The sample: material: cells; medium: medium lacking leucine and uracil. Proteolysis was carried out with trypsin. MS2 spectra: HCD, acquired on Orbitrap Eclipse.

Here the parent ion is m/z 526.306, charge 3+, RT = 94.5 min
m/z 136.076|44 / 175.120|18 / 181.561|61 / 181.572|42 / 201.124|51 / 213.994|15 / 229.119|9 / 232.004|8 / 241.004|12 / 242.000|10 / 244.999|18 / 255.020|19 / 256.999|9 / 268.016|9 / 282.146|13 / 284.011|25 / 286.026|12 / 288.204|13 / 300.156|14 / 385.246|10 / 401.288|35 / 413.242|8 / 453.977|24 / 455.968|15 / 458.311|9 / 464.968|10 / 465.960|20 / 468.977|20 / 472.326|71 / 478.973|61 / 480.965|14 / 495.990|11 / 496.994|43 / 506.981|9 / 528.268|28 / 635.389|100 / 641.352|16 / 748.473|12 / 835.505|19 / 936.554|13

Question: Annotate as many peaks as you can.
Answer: 175.120 -> y1, 288.204 -> y2, 401.288 -> y3, 472.326 -> y4, 635.389 -> y5, 748.473 -> y6, 835.505 -> y7, 936.554 -> y8, 229.119 -> b2, 528.268 -> b4, 641.352 -> b5, 201.124 -> a2, 282.146 -> EK(ac)-18 internal, 300.156 -> EK(ac) internal, 385.246 -> K(ac)IT internal, 413.242 -> IEK(ac) internal, 136.076 -> immonium Y

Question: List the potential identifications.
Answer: {"DIEK(ac)ITSLYALIR": "99%"}

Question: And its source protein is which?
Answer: Cell division control protein 53 (CDC53, Q12018), residues 307 to 319.

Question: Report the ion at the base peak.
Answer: The ion observed at m/z 635.389 is y5. It represents the last 5 residues (YALIR), charge 1+.

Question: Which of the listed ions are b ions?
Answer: b2, b4 and b5.

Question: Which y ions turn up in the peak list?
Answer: y1, y2, y3, y4, y5, y6, y7 and y8.